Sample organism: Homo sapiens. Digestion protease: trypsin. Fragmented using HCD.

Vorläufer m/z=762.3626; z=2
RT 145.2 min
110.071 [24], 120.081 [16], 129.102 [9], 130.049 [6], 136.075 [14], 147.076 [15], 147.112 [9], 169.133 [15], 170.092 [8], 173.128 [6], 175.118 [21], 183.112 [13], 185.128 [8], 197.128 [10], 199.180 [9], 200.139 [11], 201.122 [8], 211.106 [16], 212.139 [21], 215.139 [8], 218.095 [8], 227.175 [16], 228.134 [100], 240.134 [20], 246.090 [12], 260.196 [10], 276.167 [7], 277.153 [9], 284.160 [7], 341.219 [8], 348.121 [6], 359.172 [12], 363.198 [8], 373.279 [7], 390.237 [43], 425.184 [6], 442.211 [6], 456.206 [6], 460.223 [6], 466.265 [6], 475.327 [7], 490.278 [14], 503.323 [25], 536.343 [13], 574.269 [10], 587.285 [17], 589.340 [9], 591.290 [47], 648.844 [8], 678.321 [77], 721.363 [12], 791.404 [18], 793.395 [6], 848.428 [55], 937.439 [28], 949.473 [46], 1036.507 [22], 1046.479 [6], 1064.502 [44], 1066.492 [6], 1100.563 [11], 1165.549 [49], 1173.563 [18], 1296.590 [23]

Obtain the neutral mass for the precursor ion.
1522.711 Da, from (m/z − 1.00728) × 2.

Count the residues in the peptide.
Residues: 14.

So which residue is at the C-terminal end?
Arginine [R].

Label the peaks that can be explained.
mz,ion
175.118,y1
276.167,y2
363.198,y3
591.290,y5
678.321,y6
791.404,y7
848.428,y8
949.473,y9
1064.502,y10
1165.549,y11
1296.590,y12
228.134,b2
359.172,b3
460.223,b4
574.269,y5-NH3
211.106,b2-NH3
442.211,b4-H2O
200.139,a2
173.128,int IS-CO
183.112,int IS-H2O
201.122,int IS
218.095,int NM-CO
246.090,int NM
348.121,int MTD

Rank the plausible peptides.
* INMTDTGISPMSTR - almost certain, 99%

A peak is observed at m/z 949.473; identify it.
The ion y9 gives the peak at m/z 949.473; it corresponds to the last 9 residues (TGISPMSTR), charge 1+.

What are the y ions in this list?
y1, y2, y3, y5, y6, y7, y8, y9, y10, y11 and y12.